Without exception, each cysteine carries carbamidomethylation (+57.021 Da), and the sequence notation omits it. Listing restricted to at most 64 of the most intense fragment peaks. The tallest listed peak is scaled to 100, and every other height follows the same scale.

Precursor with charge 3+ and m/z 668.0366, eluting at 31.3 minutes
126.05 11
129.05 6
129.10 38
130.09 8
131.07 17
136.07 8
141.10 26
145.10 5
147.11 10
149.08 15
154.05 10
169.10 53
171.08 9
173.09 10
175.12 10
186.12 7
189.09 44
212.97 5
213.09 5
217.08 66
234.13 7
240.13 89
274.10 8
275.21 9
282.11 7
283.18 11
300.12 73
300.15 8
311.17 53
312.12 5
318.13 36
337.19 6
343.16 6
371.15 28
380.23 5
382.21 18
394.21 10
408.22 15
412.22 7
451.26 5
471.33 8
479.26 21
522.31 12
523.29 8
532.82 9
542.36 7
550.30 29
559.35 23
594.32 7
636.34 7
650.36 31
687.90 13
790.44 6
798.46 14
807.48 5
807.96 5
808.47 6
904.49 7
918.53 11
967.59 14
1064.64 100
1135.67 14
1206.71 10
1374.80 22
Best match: SETAPAAPAAAPPAEKAPVKK
Confidence in the match: 99%
Mods: none
Elemental formula: C89H148N24O28
Calculated monoisotopic mass: 2001.0895 Da
Precursor mass error: -0.8 ppm
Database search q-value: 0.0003
Source protein: Histone H1.2 (H1-2, P16403)
Organism: Homo sapiens
Residues the ladder does not order: S1-E2, P5-A7, P8-A9, P13-K16, P18-V19
Fragment annotation:
126.05 11 ?
129.05 6 ?
129.10 38 y1-H2O
130.09 8 y1-NH3
131.07 17 ?
136.07 8 ?
141.10 26 AP-CO internal
145.10 5 TA-CO internal
147.11 10 y1
149.08 15 ?
154.05 10 ?
169.10 53 AP internal
171.08 9 ?
173.09 10 TA internal
175.12 10 ?
186.12 7 ?
189.09 44 a2
212.97 5 ?
213.09 5 ?
217.08 66 b2
234.13 7 ?
240.13 89 APA internal
274.10 8 ?
275.21 9 y2
282.11 7 ?
283.18 11 ?
300.12 73 b3-H2O
300.15 8 ?
311.17 53 APAA internal
312.12 5 ?
318.13 36 b3
337.19 6 PAAP internal
343.16 6 ?
371.15 28 b4-H2O
380.23 5 ?
382.21 18 ?
394.21 10 ?
408.22 15 PAAPA internal
412.22 7 ?
451.26 5 ?
471.33 8 y4
479.26 21 PAAPAA internal
522.31 12 ?
523.29 8 ?
532.82 9 y10^2
542.36 7 y5
550.30 29 ?
559.35 23 y11-H2O^2
594.32 7 PPAEKA internal
636.34 7 ?
650.36 31 ?
687.90 13 y14^2
790.44 6 ?
798.46 14 y17-H2O^2
807.48 5 y17^2
807.96 5 ?
808.47 6 ?
904.49 7 ?
918.53 11 ?
967.59 14 y9
1064.64 100 y10
1135.67 14 y11
1206.71 10 y12
1374.80 22 y14

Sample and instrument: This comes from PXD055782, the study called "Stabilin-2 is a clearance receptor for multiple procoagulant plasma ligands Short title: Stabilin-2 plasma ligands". The origin of the sample is Homo sapiens. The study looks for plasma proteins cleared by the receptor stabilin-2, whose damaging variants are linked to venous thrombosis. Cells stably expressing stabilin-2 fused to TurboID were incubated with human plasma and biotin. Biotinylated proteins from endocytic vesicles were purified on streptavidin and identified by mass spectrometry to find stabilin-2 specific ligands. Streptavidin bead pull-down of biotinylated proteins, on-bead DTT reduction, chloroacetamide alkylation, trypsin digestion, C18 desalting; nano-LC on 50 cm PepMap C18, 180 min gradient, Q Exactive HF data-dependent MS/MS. Enzymatic digestion was performed using trypsin. Acquired with HCD fragmentation.